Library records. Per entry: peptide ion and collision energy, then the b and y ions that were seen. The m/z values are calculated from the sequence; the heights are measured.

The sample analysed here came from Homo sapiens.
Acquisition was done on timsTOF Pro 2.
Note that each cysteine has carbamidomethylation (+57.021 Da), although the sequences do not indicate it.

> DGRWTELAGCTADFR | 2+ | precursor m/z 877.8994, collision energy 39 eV
MZ 322.187 ab 100 ion y2
MZ 1010.472 ab 13 ion y9
MZ 1139.515 ab 18 ion y10
MZ 1426.642 ab 51 ion y12
MZ 1433.611 ab 49 ion b13

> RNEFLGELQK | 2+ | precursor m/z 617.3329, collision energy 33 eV
MZ 271.151 ab 35 ion b2
MZ 275.171 ab 16 ion y2
MZ 388.255 ab 33 ion y3
MZ 400.194 ab 36 ion b3
MZ 517.298 ab 25 ion y4
MZ 547.262 ab 48 ion b4
MZ 574.320 ab 45 ion y5
MZ 660.346 ab 54 ion b5
MZ 687.404 ab 26 ion y6
MZ 717.368 ab 40 ion b6
MZ 834.472 ab 19 ion y7
MZ 846.410 ab 100 ion b7
MZ 959.495 ab 29 ion b8
MZ 1077.557 ab 32 ion y9
MZ 1087.553 ab 26 ion b9

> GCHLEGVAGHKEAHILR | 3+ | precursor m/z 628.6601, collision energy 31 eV
MZ 288.203 ab 6 ion y2
MZ 355.118 ab 23 ion b3
MZ 401.287 ab 11 ion y3
MZ 433.764 ab 35 ion y7(2+)
MZ 441.200 ab 33 ion b9(2+)
MZ 468.202 ab 36 ion b4
MZ 502.293 ab 55 ion y8(2+)
MZ 509.730 ab 33 ion b10(2+)
MZ 530.804 ab 23 ion y9(2+)
MZ 538.346 ab 5 ion y4
MZ 566.323 ab 12 ion y10(2+)
MZ 573.777 ab 13 ion b11(2+)
MZ 597.245 ab 28 ion b5
MZ 609.383 ab 13 ion y5
MZ 638.299 ab 6 ion b12(2+)
MZ 644.368 ab 100 ion y12(2+)
MZ 654.266 ab 26 ion b6
MZ 708.889 ab 32 ion y13(2+)
MZ 738.426 ab 46 ion y6
MZ 742.347 ab 12 ion b14(2+)
MZ 753.335 ab 19 ion b7
MZ 765.431 ab 44 ion y14(2+)
MZ 824.372 ab 7 ion b8
MZ 833.960 ab 28 ion y15(2+)
MZ 855.431 ab 20 ion b16(2+)
MZ 866.521 ab 12 ion y7
MZ 881.393 ab 11 ion b9
MZ 1003.580 ab 6 ion y8
MZ 1060.601 ab 26 ion y9
MZ 1131.638 ab 5 ion y10

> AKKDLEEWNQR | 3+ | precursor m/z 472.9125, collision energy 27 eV
MZ 303.178 ab 44 ion y2
MZ 407.719 ab 44 ion b7(2+)
MZ 417.220 ab 82 ion y3
MZ 443.261 ab 35 ion b4
MZ 556.345 ab 36 ion b5
MZ 603.300 ab 100 ion y4
MZ 609.299 ab 16 ion y9(2+)
MZ 621.809 ab 7 ion b10(2+)
MZ 685.388 ab 15 ion b6
MZ 732.342 ab 30 ion y5
MZ 861.385 ab 12 ion y6
MZ 974.469 ab 8 ion y7
MZ 1089.496 ab 26 ion y8

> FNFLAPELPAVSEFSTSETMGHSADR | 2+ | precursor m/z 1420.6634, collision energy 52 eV
MZ 522.271 ab 40 ion b4
MZ 585.274 ab 51 ion y5
MZ 593.308 ab 56 ion b5
MZ 819.404 ab 20 ion b7
MZ 1090.458 ab 100 ion y10

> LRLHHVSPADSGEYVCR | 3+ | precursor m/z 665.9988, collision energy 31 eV
MZ 260.671 ab 64 ion b4(2+)
MZ 329.201 ab 75 ion b5(2+)
MZ 335.150 ab 13 ion y2
MZ 378.735 ab 100 ion b6(2+)
MZ 422.251 ab 83 ion b7(2+)
MZ 434.218 ab 38 ion y3
MZ 470.777 ab 23 ion b8(2+)
MZ 506.296 ab 23 ion b9(2+)
MZ 520.335 ab 88 ion b4
MZ 528.724 ab 59 ion y9(2+)
MZ 563.809 ab 50 ion b10(2+)
MZ 577.251 ab 52 ion y10(2+)
MZ 597.281 ab 42 ion y4
MZ 607.325 ab 50 ion b11(2+)
MZ 620.767 ab 40 ion y11(2+)
MZ 657.394 ab 62 ion b5
MZ 700.357 ab 32 ion b13(2+)
MZ 726.324 ab 51 ion y5
MZ 738.830 ab 31 ion y13(2+)
MZ 756.463 ab 67 ion b6
MZ 781.889 ab 10 ion b14(2+)
MZ 783.345 ab 46 ion y6
MZ 831.423 ab 49 ion b15(2+)
MZ 843.495 ab 67 ion b7
MZ 870.377 ab 28 ion y7
MZ 985.404 ab 35 ion y8
MZ 1011.585 ab 31 ion b9
MZ 1056.442 ab 50 ion y9
MZ 1153.494 ab 23 ion y10
MZ 1240.526 ab 55 ion y11
MZ 1339.595 ab 45 ion y12
MZ 1476.654 ab 9 ion y13

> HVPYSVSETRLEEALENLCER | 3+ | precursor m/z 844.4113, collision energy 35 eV
MZ 237.135 ab 22 ion b2
MZ 577.276 ab 4 ion y4
MZ 766.380 ab 6 ion y12(2+)
MZ 816.904 ab 10 ion y13(2+)
MZ 820.362 ab 11 ion y6
MZ 924.941 ab 12 ion y15(2+)
MZ 974.476 ab 11 ion y16(2+)
MZ 1148.050 ab 100 ion y19(2+)
MZ 1156.575 ab 4 ion b10
MZ 1197.584 ab 19 ion y20(2+)

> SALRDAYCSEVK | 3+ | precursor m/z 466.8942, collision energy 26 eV
MZ 246.181 ab 52 ion y2
MZ 311.647 ab 29 ion y5(2+)
MZ 462.256 ab 62 ion y4
MZ 543.289 ab 45 ion b5
MZ 614.326 ab 34 ion b6
MZ 620.803 ab 12 ion y10(2+)
MZ 622.286 ab 76 ion y5
MZ 656.322 ab 100 ion y11(2+)
MZ 785.350 ab 14 ion y6
MZ 856.387 ab 49 ion y7

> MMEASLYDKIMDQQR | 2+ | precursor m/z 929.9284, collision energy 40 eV
MZ 431.236 ab 100 ion y3
MZ 463.168 ab 51 ion b4
MZ 677.304 ab 47 ion y5
MZ 790.388 ab 98 ion y6
MZ 826.347 ab 21 ion b7
MZ 1196.573 ab 77 ion y9
MZ 1396.689 ab 23 ion y11

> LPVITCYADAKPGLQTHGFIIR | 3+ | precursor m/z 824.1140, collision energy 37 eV
MZ 310.213 ab 18 ion b3
MZ 423.297 ab 39 ion b4
MZ 524.344 ab 68 ion b5
MZ 605.377 ab 35 ion y5
MZ 619.854 ab 18 ion y11(2+)
MZ 684.375 ab 77 ion b6
MZ 742.436 ab 100 ion y6
MZ 812.452 ab 79 ion y15(2+)
MZ 918.475 ab 35 ion b8
MZ 971.542 ab 16 ion y8
MZ 1024.523 ab 42 ion y18(2+)
MZ 1081.065 ab 18 ion y19(2+)
MZ 1130.599 ab 85 ion y20(2+)
MZ 1238.700 ab 19 ion y11
MZ 1366.795 ab 16 ion y12

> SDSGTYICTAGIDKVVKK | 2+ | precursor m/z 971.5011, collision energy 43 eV
MZ 275.208 ab 29 ion y2
MZ 374.276 ab 96 ion y3
MZ 448.167 ab 21 ion b5
MZ 601.440 ab 60 ion y5
MZ 611.231 ab 61 ion b6
MZ 716.466 ab 29 ion y6
MZ 724.315 ab 51 ion b7
MZ 829.551 ab 69 ion y7
MZ 884.345 ab 10 ion b8
MZ 886.572 ab 26 ion y8
MZ 957.609 ab 26 ion y9
MZ 985.393 ab 20 ion b9
MZ 1056.430 ab 54 ion b10
MZ 1058.657 ab 43 ion y10
MZ 1218.688 ab 62 ion y11
MZ 1331.771 ab 100 ion y12
MZ 1341.563 ab 11 ion b13
MZ 1494.835 ab 78 ion y13
MZ 1667.795 ab 11 ion b16